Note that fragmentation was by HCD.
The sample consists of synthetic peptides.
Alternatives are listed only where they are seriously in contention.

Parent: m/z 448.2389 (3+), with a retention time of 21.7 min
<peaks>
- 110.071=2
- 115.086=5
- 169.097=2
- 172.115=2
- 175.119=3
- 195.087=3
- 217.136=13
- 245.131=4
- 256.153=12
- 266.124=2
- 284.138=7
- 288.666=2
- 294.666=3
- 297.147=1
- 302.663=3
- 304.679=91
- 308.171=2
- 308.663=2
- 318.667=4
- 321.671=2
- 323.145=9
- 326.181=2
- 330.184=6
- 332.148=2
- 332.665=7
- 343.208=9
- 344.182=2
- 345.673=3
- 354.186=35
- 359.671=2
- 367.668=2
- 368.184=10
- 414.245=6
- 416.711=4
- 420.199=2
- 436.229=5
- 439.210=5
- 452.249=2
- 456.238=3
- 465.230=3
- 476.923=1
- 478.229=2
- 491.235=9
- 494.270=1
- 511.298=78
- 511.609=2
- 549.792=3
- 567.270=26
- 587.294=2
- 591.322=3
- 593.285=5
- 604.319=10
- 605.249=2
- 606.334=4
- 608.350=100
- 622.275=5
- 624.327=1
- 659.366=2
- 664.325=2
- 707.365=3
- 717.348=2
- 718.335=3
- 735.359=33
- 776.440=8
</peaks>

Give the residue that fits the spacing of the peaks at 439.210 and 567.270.
Subtraction gives 128.060, which matches the residue mass of glutamine (Q) (128.059).

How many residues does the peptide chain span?
13 residues.

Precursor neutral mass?
(m/z − 1.00728) × 3 = 1341.695 Da.

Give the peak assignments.
110.071 is imm. H; 169.097 is int(PA); 175.119 is y1; 195.087 is int(GH); 217.136 is a2; 245.131 is b2; 256.153 is y5²⁺; 266.124 is int(HQ); 284.138 is b5²⁺; 304.679 is y6²⁺; 308.171 is int(LGH); 323.145 is int(GHQ); 326.181 is y3-NH3; 332.665 is b6²⁺; 343.208 is y3; 359.671 is b7-NH3²⁺; 368.184 is b7²⁺; 414.245 is y4; 416.711 is b8²⁺; 420.199 is int(GHQP); 436.229 is int(LGHQ); 439.210 is b4; 494.270 is y5-NH3; 511.298 is y5; 549.792 is y11²⁺; 567.270 is b5; 591.322 is y6-NH3; 606.334 is y12²⁺; 608.350 is y6; 664.325 is b6; 707.365 is a7; 717.348 is b7-H2O; 718.335 is b7-NH3; 735.359 is b7; 776.440 is y8

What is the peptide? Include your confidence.
MLGHQPAPPAPAR
Match confidence: 99%

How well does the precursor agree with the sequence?
Compared with the calculated m/z (448.2398), the error amounts to -2.0 ppm.

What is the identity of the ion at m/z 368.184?
m/z 368.184 is b7²⁺: the first 7 residues (MLGHQPA), charge 2+.

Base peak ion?
The ion at m/z 608.350 is y6, corresponding to the last 6 residues (PPAPAR), charge 1+.

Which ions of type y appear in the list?
y1, y3, y4, y5, y6, y8, y11 and y12.